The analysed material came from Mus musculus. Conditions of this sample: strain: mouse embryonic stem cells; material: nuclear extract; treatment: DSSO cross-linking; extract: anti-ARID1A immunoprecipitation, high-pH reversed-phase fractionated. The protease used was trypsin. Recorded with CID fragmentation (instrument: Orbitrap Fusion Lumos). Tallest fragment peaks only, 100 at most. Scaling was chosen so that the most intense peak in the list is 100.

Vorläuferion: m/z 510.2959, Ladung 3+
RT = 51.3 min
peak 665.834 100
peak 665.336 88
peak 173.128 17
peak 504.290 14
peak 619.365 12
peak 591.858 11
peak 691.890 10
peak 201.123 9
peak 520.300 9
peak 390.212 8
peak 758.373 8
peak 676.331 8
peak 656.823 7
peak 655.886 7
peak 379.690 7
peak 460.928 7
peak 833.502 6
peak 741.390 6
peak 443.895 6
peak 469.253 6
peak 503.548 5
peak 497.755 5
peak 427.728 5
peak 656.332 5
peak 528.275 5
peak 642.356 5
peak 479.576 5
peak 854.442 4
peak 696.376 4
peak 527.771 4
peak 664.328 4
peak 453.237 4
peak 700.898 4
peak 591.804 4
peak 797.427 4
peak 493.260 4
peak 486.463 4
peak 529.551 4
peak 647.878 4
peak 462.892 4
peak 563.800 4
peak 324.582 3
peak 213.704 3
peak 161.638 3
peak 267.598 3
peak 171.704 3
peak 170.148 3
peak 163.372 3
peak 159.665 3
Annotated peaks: y4 520.300; y5 619.365; y7 833.502; y10++ 591.858; y11++ 655.886; b6 696.376; b7 797.427; b11++ 642.356; b12++ 691.890; b7-H2O++ 390.212; precursor-H2O+++ 504.290
Candidates, best first:
1. FAQHIVTIVHHVK, 0.99
PTMs: none; Chemical formula: C72H113N21O16; Calculated monoisotopic mass: 1527.8674 Da; Precursor error: -1.0 ppm; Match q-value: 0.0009